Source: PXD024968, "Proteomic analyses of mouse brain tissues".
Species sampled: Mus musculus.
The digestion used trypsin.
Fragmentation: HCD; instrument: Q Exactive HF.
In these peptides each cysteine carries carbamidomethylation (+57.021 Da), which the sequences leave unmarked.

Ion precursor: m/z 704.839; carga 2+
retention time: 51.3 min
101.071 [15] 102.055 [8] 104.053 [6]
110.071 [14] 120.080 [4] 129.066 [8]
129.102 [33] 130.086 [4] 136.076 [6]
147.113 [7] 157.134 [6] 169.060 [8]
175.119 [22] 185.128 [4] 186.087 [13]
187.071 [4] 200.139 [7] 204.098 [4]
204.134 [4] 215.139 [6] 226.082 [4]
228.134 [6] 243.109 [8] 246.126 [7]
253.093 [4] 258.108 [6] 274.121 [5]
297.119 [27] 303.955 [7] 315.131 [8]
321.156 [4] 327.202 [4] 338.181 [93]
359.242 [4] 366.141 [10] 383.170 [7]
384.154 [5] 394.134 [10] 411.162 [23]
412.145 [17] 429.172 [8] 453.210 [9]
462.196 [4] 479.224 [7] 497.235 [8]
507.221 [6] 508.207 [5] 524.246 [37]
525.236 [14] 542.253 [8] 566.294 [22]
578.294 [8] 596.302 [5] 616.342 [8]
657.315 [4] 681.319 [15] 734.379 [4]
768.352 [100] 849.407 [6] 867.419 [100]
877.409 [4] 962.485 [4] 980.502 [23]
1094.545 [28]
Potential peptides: {"EGQNLVSDIDYR": "very strong"}
Molecular formula: C59H93N17O23 | Bonds covered: 10 of 11 | Species: Mus musculus | Neutral mass: 1407.663 Da | Order not fixed by the main ion series: E1-G2
Fragment matches: 101.07 (immonium Q), 102.06 (a1), 136.08 (immonium Y), 169.06 (b2-H2O), 175.12 (y1), 186.09 (internal-GQ), 187.07 (b2), 200.14 (internal-NL-CO), 228.13 (internal-NL), 243.11 (internal-QN), 297.12 (b3-H2O), 315.13 (b3), 321.16 (y2-NH3), 327.20 (internal-NLV), 338.18 (y2), 411.16 (b4-H2O), 412.15 (b4-NH3), 429.17 (b4), 453.21 (y3), 524.25 (b5-H2O), 542.25 (b5), 566.29 (y4), 681.32 (y5), 768.35 (y6), 849.41 (y7-H2O), 867.42 (y7), 962.49 (y8-H2O), 980.50 (y8), 1094.55 (y9)